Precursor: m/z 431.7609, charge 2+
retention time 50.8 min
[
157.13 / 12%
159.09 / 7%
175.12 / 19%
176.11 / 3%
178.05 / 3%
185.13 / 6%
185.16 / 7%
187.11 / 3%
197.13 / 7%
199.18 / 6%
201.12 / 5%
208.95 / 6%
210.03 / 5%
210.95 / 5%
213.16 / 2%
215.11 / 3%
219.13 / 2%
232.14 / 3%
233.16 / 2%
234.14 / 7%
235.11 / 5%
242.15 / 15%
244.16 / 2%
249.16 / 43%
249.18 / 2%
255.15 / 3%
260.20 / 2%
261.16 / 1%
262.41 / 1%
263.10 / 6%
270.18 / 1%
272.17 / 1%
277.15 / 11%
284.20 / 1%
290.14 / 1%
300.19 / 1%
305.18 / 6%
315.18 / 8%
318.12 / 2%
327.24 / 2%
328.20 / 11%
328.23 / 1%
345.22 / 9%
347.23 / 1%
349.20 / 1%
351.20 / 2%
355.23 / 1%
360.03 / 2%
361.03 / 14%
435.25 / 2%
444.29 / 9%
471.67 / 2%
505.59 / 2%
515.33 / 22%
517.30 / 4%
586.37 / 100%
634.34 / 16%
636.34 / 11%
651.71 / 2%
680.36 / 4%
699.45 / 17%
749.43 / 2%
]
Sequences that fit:
#1 YLAAVLGR 99%
Chemical formula: C40H67N11O10 | Matched intensity: 63% | Bonds covered: 7 of 7 | Precursor neutral mass: 861.507 Da
Ions assigned:
* 586.37 = y6
* 249.16 = a2
* 515.33 = y5
* 175.12 = y1
* 699.45 = y7
* 242.15 = int. AAV
* 157.13 = int. LA-CO
* 277.15 = b2
* 328.20 = y3-NH3
* 345.22 = y3
* 444.29 = y4
* 185.16 = int. VL-CO
* 185.13 = int. LA
* 215.11 = y2-NH3
* 232.14 = y2
* 213.16 = int. VL
* 355.23 = int. LAAV
* 270.18 = int. VLG
* 284.20 = int. AVL

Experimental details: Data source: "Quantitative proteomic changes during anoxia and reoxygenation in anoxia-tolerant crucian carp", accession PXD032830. Digestion enzyme: trypsin. Recorded on Q Exactive.